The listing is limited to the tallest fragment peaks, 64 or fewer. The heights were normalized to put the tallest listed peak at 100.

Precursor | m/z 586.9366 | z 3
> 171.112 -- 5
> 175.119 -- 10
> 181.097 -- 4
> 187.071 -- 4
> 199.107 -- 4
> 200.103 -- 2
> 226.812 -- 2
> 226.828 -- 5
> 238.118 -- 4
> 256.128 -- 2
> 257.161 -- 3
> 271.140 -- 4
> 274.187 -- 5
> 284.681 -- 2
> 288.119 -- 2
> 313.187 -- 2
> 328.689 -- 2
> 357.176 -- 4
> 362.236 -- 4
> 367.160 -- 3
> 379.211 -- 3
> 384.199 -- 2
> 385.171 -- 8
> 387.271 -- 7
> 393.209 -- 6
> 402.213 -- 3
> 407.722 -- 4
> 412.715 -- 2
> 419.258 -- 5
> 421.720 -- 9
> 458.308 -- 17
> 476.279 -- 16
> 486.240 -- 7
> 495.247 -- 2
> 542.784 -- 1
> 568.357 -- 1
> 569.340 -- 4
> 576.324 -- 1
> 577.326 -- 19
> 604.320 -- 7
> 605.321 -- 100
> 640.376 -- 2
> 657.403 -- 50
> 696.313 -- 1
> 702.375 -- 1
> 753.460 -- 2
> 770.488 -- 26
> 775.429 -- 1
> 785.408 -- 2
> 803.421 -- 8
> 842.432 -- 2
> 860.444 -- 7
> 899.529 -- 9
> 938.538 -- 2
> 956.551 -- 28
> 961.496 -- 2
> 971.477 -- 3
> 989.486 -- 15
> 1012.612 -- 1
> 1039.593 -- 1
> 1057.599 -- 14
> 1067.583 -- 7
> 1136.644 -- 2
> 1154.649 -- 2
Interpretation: [TMTpro]-YTESDYGMFDAR (very likely)
Mods: a TMTpro tag on the N-terminus | Chemical formula: C71[13C]7H112N16[15N]2O26S | Error: -0.7 ppm | Cleavages seen: 4 of 11 | Source protein: Uncharacterized protein (Bd1448, Q6MN17) | Location: 597-608 | Organism: Bdellovibrio bacteriovorus | Observed mass: 1757.788 Da
Fragment ions: 175.119 (y1), 181.097 (y3²⁺), 696.313 (y6), 785.408 (b4)
Further peaks fit a co-eluting peptide: [TMTpro]-GGGEPTGELAQALVR (3+), giving 274.187 (y2), 387.271 (y3), 419.258 (b2), 458.308 (y4), 476.279 (b3), 605.321 (b4), 657.403 (y6), 702.375 (b5), 770.488 (y7), 803.421 (b6), 860.444 (b7), 899.529 (y8), 956.551 (y9), 989.486 (b8), 1057.599 (y10), 1154.649 (y11)

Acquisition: Biological source: Bdellovibrio bacteriovorus HD100. Proteins were digested with trypsin. These spectra were measured on Orbitrap Fusion Lumos.